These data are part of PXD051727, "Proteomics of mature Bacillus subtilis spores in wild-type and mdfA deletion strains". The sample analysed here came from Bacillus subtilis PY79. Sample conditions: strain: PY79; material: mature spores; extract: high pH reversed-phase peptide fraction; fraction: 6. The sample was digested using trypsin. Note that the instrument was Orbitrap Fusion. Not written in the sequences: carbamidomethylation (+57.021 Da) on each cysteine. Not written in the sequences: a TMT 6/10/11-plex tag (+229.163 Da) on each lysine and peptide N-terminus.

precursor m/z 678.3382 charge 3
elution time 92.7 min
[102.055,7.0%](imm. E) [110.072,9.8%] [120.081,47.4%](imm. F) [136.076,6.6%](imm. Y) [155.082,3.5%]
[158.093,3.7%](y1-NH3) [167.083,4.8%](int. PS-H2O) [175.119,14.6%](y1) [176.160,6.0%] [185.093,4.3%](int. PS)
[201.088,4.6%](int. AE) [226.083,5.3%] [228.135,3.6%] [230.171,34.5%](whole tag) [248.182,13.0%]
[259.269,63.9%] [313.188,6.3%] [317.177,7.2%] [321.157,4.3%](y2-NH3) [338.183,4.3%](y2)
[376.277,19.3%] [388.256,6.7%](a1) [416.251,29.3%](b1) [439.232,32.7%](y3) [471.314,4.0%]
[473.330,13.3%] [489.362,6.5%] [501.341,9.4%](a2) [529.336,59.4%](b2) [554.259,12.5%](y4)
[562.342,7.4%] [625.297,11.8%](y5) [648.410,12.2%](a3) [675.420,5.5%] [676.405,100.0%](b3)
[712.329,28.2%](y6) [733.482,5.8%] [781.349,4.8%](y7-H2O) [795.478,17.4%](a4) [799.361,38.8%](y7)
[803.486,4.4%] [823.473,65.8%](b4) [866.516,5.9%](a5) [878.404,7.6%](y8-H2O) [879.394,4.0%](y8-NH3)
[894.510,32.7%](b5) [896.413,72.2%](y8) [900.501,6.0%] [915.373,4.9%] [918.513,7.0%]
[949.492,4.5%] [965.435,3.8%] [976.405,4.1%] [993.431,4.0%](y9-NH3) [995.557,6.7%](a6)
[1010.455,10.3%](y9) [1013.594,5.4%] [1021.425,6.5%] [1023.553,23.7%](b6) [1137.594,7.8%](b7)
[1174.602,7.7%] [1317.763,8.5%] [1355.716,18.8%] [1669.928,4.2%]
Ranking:
#1 WLFFAENPSSADTYR: 99%
Bond coverage: 14 of 14
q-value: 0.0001
Taxon: Bacillus subtilis
Precursor neutral mass: 2031.993 Da